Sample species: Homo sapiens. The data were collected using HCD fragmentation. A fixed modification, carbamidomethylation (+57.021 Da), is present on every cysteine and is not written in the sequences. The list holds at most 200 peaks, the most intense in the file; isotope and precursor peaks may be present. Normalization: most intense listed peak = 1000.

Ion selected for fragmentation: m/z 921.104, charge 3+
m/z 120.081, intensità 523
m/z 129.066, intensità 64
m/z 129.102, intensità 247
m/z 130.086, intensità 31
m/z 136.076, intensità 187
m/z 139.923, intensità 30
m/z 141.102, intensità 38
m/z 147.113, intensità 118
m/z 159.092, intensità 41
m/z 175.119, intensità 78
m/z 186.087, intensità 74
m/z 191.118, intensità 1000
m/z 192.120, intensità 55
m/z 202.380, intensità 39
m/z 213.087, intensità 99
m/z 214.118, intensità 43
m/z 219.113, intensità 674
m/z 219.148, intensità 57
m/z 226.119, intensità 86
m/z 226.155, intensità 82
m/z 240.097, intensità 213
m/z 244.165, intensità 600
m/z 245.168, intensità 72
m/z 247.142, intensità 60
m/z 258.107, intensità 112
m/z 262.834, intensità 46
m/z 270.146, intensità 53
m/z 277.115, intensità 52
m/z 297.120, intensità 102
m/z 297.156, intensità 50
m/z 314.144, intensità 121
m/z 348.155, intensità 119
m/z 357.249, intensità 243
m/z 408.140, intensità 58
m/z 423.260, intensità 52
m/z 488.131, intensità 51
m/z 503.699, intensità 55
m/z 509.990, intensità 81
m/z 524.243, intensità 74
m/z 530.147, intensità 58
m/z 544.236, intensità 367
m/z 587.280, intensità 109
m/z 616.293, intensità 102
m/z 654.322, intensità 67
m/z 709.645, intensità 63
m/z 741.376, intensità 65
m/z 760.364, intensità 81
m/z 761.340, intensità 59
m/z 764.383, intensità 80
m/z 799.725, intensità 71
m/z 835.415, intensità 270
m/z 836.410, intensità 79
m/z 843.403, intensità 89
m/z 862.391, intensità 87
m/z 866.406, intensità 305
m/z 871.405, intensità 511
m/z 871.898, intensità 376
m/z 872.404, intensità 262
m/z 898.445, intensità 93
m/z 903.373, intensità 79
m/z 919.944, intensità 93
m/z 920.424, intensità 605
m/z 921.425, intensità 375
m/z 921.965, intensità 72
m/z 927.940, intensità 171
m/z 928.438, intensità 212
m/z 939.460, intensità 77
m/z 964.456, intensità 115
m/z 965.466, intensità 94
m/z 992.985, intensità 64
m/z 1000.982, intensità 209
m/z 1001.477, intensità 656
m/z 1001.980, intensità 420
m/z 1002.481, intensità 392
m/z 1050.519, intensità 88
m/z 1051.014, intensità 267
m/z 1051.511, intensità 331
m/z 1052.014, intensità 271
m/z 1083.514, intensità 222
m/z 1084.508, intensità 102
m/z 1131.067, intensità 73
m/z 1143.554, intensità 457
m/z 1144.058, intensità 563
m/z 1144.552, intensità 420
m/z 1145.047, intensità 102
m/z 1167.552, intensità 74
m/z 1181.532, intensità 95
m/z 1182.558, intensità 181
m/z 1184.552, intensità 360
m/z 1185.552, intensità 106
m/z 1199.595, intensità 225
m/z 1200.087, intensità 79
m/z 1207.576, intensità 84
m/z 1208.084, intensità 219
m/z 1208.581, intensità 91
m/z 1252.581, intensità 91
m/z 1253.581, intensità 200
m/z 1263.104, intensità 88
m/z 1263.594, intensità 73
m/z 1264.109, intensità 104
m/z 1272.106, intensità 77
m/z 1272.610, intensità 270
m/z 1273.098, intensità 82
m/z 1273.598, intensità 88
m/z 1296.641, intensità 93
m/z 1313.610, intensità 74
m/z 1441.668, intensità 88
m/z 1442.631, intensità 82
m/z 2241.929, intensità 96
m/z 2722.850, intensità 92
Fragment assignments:
y1+ +K	147.11
y2+ +P	244.17
y3+ +L	357.25
y6+ +YED	764.38
y7+ +A	835.42
y8+ +E	964.46
y10+ +GY	1184.55
y11+ +Q[Deamidated]	1313.61
y12+ +E	1442.63
y15++ +GNK	871.41
y16++ +L	927.94
y17++ +F	1001.48
y18++ +V	1051.01
y20++ +GQ	1143.55
y21++ +Q	1207.58
y22++ +E	1272.11
b2+ +AF	219.11
b3+ +E	348.16
b7+	760.36
y1-H2O+	129.10
y1-NH3+	130.09
y2-H2O+	226.16
y15-H2O++	862.39
y22-H2O++	1263.10
a2+	191.12
internal QG	186.09
internal VF-CO	219.15
internal EQ-H2O	240.10
internal VF	247.14
internal EQ	258.11
internal QGQ	314.14
internal YED	408.14
immonium F	120.08
immonium Y	136.08
a2+ M+1	192.12
y2+ M+1	245.17
y16++ M+1	928.44
y8+ M+1	965.47
y17++ M+1	1001.98
y17++ M+2	1002.48
y18++ M+1	1051.51
y18++ M+2	1052.01
y20++ M+1	1144.06
y20++ M+2	1144.55
y20++ M+3	1145.05
y10+ M+1	1185.55
y21++ M+1	1208.08
y21++ M+2	1208.58
Top hit: AFEQGQVFLGNKEQ[Deamidated]GYEAYEDLPK - fairly confident, 90%; or AFEQGQVFLGN[Deamidated]KEQGYEAYEDLPK - doubtful, 5%
Positional isomers that this scan does not fully resolve.
Modifications: deamidation on Q14; Theoretical neutral mass: 2760.2919 Da; Precursor neutral mass: 2760.290 Da